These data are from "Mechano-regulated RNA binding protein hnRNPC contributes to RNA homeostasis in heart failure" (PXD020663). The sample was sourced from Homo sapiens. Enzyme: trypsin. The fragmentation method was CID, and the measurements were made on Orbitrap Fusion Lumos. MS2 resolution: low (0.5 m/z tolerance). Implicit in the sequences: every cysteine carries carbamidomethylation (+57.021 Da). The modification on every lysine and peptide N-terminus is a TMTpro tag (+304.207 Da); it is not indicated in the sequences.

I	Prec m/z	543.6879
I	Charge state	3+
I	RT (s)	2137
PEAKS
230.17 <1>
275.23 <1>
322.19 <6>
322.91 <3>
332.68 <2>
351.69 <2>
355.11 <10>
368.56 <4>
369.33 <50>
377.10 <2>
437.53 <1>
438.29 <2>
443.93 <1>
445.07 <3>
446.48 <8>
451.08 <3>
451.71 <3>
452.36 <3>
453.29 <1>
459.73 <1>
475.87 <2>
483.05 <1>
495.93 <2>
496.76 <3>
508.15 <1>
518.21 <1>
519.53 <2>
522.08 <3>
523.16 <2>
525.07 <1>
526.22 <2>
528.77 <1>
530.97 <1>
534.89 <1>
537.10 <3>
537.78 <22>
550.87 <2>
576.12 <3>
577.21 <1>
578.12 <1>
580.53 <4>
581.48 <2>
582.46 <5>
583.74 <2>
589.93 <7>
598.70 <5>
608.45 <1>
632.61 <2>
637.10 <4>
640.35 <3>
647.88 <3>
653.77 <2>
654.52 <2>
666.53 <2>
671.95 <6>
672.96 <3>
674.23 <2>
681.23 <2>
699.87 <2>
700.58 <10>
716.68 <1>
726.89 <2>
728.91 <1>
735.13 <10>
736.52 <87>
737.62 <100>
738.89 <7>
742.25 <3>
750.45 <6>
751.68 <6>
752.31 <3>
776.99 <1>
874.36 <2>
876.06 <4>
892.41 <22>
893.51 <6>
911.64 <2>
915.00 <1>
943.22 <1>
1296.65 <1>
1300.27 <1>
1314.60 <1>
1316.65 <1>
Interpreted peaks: 737.62 is b1; 369.33 is b1++; 537.78 is prec-H2O+++; 892.41 is y6; 446.48 is b3++; 589.93 is b6++; 893.51 is y6 iso1; 496.76 is b4++
Peptide call: KPGTSVK, 0.80
Precursor neutral mass: 1628.042 Da